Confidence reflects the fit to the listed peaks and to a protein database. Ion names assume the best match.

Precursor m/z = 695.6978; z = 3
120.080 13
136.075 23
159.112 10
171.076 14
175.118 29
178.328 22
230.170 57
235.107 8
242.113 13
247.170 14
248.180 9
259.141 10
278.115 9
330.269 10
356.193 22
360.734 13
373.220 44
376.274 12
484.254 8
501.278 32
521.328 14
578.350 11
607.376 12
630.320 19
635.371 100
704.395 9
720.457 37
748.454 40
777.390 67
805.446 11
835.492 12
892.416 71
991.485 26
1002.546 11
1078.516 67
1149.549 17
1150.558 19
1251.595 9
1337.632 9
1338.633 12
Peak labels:
mz,ion
175.118,y1
373.220,y3
501.278,y4
630.320,y5
777.390,y6
892.416,y7
991.485,y8
1078.516,y9
1149.549,y10
1337.632,y12
521.328,b2
578.350,b3
635.371,b4
748.454,b5
835.492,b6
259.141,y2-NH3
356.193,y3-NH3
484.254,y4-NH3
330.269,a1
607.376,a4
720.457,a5
278.115,YGG internal
120.080,immonium F
136.075,immonium Y
230.170,cleaved tag
1150.558,y10 M+1
1338.633,y12 M+1
Candidate: K[TMT6plex]YGGISTASVDFEQPTR (confidence 90%); else [TMT6plex]-KYGGISTASVDFEQPTR (confidence 10%)
Same sequence; the site is what is uncertain.
Mods: a TMT 6/10/11-plex tag on K1; Chemical formula: C89[13C]4H146N23[15N]O30; Cleavages seen: 14 of 16; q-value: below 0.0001; From protein: RNA-binding protein 10 (RBM10, P98175); Location: 837-853; Order taken from the database: K1-Y2, P15-T16

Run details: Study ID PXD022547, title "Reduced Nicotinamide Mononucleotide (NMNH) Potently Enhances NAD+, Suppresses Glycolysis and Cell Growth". The sample comes from Homo sapiens. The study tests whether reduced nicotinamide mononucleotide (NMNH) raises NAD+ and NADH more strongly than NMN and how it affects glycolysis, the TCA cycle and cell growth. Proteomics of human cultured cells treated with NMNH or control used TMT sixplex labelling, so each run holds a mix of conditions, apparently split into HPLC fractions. The sample: material: cultured cells. Proteins were digested with trypsin. MS instrument: Orbitrap Fusion Lumos | fragmentation: HCD.